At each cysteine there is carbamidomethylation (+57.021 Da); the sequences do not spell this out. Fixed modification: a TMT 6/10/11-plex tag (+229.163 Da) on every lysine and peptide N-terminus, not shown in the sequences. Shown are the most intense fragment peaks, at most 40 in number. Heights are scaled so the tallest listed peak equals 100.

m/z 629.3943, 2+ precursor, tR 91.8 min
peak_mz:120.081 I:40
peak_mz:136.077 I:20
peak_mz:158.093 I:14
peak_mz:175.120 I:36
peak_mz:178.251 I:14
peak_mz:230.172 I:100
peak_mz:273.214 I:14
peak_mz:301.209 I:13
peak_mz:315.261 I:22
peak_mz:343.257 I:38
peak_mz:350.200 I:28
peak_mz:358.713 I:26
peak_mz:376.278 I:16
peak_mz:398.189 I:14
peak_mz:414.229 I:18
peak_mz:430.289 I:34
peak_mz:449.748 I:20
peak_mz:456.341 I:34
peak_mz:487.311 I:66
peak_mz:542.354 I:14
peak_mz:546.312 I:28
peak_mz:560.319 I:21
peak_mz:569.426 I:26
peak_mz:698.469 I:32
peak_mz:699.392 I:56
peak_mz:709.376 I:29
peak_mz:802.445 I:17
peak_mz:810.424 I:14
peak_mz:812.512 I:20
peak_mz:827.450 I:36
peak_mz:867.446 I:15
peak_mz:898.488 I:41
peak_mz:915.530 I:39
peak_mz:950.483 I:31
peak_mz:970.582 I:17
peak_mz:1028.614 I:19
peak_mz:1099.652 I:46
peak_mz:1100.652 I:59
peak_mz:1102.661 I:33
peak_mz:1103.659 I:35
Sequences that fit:
#1 LLLENTGLR (confident, 99%)
Formula: C53[13C]4H101N14[15N]O16; Calculated monoisotopic mass: 1256.7655 Da; Explained intensity: 35%; From protein: Stage 0 sporulation protein A homolog (Dhaf_4674, B8FXS0); Residues whose order the peaks leave open: T6-G7
Ions assigned: 158.09 -> y1-NH3; 175.12 -> y1; 230.17 -> whole tag; 315.26 -> a1; 343.26 -> b1; 456.34 -> b2; 560.32 -> y5; 569.43 -> b3; 698.47 -> b4; 802.45 -> y7; 812.51 -> b5; 915.53 -> y8; 970.58 -> b7

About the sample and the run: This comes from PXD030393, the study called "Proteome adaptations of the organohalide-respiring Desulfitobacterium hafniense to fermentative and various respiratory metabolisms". This one is from Desulfitobacterium hafniense DCB-2. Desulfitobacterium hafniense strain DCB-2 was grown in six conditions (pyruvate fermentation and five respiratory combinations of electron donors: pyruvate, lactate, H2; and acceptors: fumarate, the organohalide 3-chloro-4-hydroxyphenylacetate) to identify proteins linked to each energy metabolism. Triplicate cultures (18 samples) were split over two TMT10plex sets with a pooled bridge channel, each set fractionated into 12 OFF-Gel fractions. Sample details: strain: DCB-2; material: cells; extract: OFF-Gel peptide fraction; fraction: 07. Cleaved with trypsin. Tandem mass spectra were obtained on Orbitrap Fusion Lumos by means of HCD fragmentation.